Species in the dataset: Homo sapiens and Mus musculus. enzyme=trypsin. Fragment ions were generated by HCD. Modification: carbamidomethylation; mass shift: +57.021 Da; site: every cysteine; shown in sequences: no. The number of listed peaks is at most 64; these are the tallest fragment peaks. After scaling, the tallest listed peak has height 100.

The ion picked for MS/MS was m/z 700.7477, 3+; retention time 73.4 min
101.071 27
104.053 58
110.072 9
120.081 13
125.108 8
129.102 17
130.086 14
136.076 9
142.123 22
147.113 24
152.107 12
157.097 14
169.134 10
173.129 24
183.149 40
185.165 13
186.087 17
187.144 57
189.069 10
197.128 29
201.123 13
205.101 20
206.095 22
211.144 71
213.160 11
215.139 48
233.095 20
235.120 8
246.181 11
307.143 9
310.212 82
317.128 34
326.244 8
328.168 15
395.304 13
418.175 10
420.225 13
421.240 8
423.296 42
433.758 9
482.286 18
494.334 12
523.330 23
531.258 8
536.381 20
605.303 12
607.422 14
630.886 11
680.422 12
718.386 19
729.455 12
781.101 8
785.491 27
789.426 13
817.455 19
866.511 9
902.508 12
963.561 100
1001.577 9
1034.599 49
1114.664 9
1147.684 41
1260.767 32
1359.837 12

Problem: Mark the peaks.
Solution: y1 147.113 | y2 246.181 | y7 729.455 | y8 866.511 | y8++ 433.758 | y9 963.561 | y9++ 482.286 | y10 1034.599 | y11 1147.684 | y12 1260.767 | y12++ 630.886 | y13 1359.837 | y13++ 680.422 | y15++ 785.491 | b2 215.139 | b5 531.258 | y1-H2O 129.102 | y1-NH3 130.086 | b2-H2O 197.128 | b3-H2O 328.168 | a2 187.144 | PL-CO internal 183.149 | LV-CO internal 185.165 | GQ internal 186.087 | MG internal 189.069 | TM-CO internal 205.101 | PL internal 211.144 | LV internal 213.160 | TM internal 233.095 | PH internal 235.120 | PLV internal 310.212 | MGQ internal 317.128 | LVI internal 326.244 | TMGQ internal 418.175 | PLVI internal 423.296 | PLVIL internal 536.381 | PHAVEA internal 605.303 | Q immonium 101.071 | M immonium 104.053 | H immonium 110.072

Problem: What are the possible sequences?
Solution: LTMGQPLVILAPHAVEALVK
Chance of being right: 99%